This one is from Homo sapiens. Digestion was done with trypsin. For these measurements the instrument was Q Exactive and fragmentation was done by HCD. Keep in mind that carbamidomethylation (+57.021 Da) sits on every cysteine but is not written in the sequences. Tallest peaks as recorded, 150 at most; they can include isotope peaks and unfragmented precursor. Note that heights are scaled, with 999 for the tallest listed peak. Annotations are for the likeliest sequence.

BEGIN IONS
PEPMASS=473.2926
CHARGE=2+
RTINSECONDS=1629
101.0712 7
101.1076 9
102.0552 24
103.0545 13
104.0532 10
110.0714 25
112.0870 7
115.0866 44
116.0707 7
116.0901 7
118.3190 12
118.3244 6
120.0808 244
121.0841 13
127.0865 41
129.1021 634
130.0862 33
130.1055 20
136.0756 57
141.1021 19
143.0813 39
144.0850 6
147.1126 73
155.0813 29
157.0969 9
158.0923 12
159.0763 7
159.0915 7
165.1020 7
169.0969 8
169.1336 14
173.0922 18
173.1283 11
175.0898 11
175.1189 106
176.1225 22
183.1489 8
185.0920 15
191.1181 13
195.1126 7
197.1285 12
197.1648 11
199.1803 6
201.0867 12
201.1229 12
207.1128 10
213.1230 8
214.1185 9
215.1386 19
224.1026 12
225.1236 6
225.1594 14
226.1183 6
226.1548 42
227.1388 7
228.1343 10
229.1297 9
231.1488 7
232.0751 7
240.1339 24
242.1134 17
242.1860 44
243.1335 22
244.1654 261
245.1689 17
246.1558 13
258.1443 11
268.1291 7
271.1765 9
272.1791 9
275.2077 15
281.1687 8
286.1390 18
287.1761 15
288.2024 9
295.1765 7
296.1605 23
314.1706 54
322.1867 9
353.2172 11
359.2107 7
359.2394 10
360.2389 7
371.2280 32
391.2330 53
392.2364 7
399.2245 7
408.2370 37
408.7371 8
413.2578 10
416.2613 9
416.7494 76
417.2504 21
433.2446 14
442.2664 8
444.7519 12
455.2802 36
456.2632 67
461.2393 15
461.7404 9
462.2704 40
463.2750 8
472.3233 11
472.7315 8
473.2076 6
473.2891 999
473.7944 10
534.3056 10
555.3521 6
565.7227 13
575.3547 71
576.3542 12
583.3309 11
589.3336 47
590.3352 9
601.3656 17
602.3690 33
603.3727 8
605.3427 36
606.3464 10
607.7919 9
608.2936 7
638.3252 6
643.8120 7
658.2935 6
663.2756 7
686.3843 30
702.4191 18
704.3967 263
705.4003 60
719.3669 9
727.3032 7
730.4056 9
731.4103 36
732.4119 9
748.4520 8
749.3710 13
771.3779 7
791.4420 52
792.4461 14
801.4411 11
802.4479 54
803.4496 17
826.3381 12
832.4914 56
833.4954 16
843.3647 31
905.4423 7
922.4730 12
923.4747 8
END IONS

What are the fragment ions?
y1 +K 147.1126, y2 +P 244.1654, y3 +F 391.2330, y4 +A 462.2704, y5 +I 575.3547, y6 +E 704.3967, y7 +K 832.4914, y7²⁺ 416.7494, b2 +LK 242.1860, b3 +E 371.2280, b5 +IA 555.3521, b6 +F 702.4191, y1-H2O 129.1021, y1-NH3 130.0862, y2-H2O 226.1548, y2-NH3 227.1388, y6-H2O 686.3843, y7-NH3²⁺ 408.2370, b2-NH3 225.1594, b3-H2O 353.2172, p²⁺ 473.2891, internal-EIA-H2O 296.1605, internal-EIA 314.1706, internal-KEIA 442.2664, internal-EIAF 461.2393, immonium K 101.1076, immonium E 102.0552, immonium F 120.0808, immonium F M+1 121.0841, y1-H2O M+1 130.1055, y2 M+1 245.1689, y3 M+1 392.2364, y7-NH3²⁺ M+1 408.7371, y7²⁺ M+1 417.2504, y4 M+1 463.2750, p²⁺ M+1 473.7944, y5 M+1 576.3542, y6 M+1 705.4003, y7 M+1 833.4954

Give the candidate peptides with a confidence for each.
LKEIAFPK (firm, 99%)

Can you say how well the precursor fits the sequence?
The theoretical m/z is 473.2920, which gives an error of +1.2 ppm.